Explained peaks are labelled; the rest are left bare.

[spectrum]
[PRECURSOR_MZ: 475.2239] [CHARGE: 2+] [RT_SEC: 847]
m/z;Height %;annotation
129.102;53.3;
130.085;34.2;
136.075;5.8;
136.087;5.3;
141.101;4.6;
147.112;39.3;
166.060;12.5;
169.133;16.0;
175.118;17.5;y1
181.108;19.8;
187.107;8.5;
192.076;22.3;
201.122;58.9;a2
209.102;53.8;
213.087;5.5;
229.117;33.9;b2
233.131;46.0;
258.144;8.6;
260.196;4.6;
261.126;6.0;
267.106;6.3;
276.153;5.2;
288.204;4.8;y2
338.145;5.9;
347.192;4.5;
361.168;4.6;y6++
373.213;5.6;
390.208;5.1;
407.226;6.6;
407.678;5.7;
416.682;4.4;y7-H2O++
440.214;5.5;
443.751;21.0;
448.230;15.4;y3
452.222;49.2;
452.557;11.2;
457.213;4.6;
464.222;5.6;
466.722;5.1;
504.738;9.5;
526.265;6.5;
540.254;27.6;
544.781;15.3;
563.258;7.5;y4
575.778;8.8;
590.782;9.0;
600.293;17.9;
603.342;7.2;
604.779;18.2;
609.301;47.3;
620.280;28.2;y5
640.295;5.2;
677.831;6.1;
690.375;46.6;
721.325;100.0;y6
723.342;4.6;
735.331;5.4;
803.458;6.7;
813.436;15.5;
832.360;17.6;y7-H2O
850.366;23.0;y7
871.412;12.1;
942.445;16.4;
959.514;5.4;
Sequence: VETGDC(cam)LR [near certain]
Mods: carbamidomethylation on C6
Calculated monoisotopic mass: 948.4335 Da
Explained intensity: 29%
Cleavages seen: 7 of 7
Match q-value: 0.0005
From protein: Smu-1 suppressor of mec-8 and unc-52 protein (smu-1, G5EEG7)

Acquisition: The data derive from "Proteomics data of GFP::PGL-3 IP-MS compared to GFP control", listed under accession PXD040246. Organism of origin: Caenorhabditis elegans. Sample details: material: embryos; treatment: heat stress (26 °C); extract: GFP-Trap immunoprecipitation. The proteins had been digested by trypsin. Fragment spectra were generated by HCD and measured on Orbitrap Exploris 480.